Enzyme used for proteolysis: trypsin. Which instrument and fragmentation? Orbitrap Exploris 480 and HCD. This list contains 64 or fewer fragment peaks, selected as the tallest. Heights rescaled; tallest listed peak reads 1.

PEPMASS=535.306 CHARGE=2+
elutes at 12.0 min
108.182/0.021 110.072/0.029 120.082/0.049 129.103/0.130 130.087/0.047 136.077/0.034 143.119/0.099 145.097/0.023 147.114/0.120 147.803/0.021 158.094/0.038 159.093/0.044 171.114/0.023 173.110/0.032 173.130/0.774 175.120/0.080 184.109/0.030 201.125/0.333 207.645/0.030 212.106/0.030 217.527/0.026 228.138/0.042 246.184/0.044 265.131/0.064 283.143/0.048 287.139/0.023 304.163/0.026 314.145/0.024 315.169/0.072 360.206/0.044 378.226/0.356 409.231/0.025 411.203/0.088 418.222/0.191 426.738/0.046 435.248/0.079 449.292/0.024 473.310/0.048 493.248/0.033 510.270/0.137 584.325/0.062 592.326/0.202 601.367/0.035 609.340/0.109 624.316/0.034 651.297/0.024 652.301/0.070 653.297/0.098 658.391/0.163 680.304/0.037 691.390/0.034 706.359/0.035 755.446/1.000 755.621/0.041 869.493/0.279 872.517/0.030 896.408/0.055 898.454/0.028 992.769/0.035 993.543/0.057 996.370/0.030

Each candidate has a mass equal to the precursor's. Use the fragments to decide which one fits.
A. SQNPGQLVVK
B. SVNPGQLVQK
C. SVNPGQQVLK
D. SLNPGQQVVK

D, which is SLNPGQQVVK. Matched b and y ions stand at 2 for A, 1 for B, 1 for C and 11 for D.

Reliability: high
Identified fragments:
129.103,y1-H2O
130.087,y1-NH3
147.114,y1
173.130,a2
184.109,int(NP-CO)
201.125,b2
212.106,int(NP)
228.138,int(LN)
246.184,y2
283.143,int(PGQ)
315.169,b3
378.226,y7²⁺
411.203,int(PGQQ)
426.738,y8-NH3²⁺
435.248,y8²⁺
473.310,y4
510.270,int(PGQQV)
601.367,y5
609.340,int(PGQQVV)
658.391,y6
755.446,y7
869.493,y8